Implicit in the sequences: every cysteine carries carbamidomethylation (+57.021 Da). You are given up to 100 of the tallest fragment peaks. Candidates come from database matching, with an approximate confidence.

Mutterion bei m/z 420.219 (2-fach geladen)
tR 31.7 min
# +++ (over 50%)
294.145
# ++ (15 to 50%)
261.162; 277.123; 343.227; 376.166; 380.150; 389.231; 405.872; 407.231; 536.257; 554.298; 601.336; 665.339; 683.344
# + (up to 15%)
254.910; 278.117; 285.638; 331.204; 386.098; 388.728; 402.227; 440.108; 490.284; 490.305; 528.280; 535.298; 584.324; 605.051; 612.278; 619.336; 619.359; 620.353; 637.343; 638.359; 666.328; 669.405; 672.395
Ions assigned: internal FL (261.162), y2-NH3 (277.123), y2 (294.145), y3 (407.231), y4-CH4SO (490.305), b5-H2O (528.280), y4 (554.298), y5-H2O (665.339), y5-NH3 (666.328), y5 (683.344)
Match: GVEFLM(ox)K
Match confidence: 0.98
Modified residues: oxidation on M6; Bond coverage: 4 of 6; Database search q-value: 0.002; Species: Caulobacter vibrioides; Residues the ladder does not order: G1-V2, M6-K7

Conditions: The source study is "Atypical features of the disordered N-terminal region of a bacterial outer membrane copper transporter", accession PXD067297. The sample was sourced from Caulobacter vibrioides NA1000. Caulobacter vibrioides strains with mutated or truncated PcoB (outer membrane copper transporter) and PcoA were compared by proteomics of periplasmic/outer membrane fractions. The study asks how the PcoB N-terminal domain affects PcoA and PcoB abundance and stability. The sample: strain: NA1000; medium: PYE. Proteolysis was carried out with trypsin. What were the spectra measured on? timsTOF Pro.